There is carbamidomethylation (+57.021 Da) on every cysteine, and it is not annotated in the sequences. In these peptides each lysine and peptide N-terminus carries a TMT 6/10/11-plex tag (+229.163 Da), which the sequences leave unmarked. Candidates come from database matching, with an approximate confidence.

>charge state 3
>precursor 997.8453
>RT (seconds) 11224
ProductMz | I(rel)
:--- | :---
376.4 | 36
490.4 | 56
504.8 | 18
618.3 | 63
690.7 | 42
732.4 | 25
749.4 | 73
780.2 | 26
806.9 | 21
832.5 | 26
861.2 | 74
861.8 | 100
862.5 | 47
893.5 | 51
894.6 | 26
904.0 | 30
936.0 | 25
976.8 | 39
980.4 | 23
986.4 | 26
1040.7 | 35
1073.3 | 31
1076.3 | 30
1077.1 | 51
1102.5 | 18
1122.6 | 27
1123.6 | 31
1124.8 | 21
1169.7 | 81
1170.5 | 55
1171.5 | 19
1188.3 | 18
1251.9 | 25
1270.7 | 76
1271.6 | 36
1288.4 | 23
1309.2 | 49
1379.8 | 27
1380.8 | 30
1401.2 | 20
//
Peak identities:
376.4 → y1 +K
490.4 → y2 +N
618.3 → y3 +Q
749.4 → y4 +M
504.8 → y6++ +CV
1123.6 → y7 +D
1270.7 → y8 +F
806.9 → y11++ +TQI
976.8 → y14++ +EPI
780.2 → b5
893.5 → b6 +I
1040.7 → b7 +M[Oxidation]
1169.7 → b8 +E
1379.8 → b10 +PI
690.7 → b10++
861.8 → b13++ +TQI
1251.9 → b19++
894.6 → b6 M+1
1170.5 → b8 M+1
1271.6 → y8 M+1
Candidate: GFAQFIM[Oxidation]EPITQIFDCVMQNK, 0.99
Elemental formula: C129[13C]8H213N29[15N]2O37S3
Calculated mass: 2990.5110 Da
Error: +1.0 ppm
Bond coverage: 12 of 20
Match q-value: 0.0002
Observed mass: 2990.514 Da

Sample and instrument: Sample source (organism): Paratrimastix pyriformis. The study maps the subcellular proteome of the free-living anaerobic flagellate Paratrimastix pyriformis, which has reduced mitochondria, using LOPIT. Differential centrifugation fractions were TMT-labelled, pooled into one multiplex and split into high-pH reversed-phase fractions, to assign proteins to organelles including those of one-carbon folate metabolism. Experimental condition: material: cells; tmt channels: differential centrifugation subcellular fractions (LOPIT). Proteolytic enzyme: trypsin. Recorded with CID fragmentation (instrument: Orbitrap Fusion). Fragment m/z values are accurate only to about 0.5.